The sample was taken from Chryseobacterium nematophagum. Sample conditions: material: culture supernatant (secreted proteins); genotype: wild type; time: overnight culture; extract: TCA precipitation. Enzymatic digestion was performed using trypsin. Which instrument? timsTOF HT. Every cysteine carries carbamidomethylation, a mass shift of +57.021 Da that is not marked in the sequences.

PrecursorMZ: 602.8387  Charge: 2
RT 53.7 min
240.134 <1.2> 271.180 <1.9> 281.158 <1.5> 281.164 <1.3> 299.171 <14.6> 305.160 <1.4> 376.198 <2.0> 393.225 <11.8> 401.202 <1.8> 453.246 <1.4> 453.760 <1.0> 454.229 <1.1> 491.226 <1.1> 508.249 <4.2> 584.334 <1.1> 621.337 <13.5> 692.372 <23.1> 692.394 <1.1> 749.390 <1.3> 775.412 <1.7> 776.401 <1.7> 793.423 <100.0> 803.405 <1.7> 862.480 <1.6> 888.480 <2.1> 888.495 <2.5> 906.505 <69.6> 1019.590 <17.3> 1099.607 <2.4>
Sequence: NALITALDAFR
Match confidence: almost certain
PTMs: none; Chemical formula: C54H89N15O16; Precursor mass error: +1.4 ppm; Intensity explained: 94%
Annotation:
| m/z | ion |
|---|---|
| 271.180 | a3 |
| 281.164 | b3-H2O |
| 299.171 | b3 |
| 305.160 | y2-NH3 |
| 376.198 | y3-NH3 |
| 393.225 | y3 |
| 401.202 | int TALD |
| 453.760 | y8++ |
| 491.226 | y4-NH3 |
| 508.249 | y4 |
| 621.337 | y5 |
| 692.372 | y6 |
| 775.412 | y7-H2O |
| 776.401 | y7-NH3 |
| 793.423 | y7 |
| 888.495 | y8-H2O |
| 906.505 | y8 |
| 1019.590 | y9 |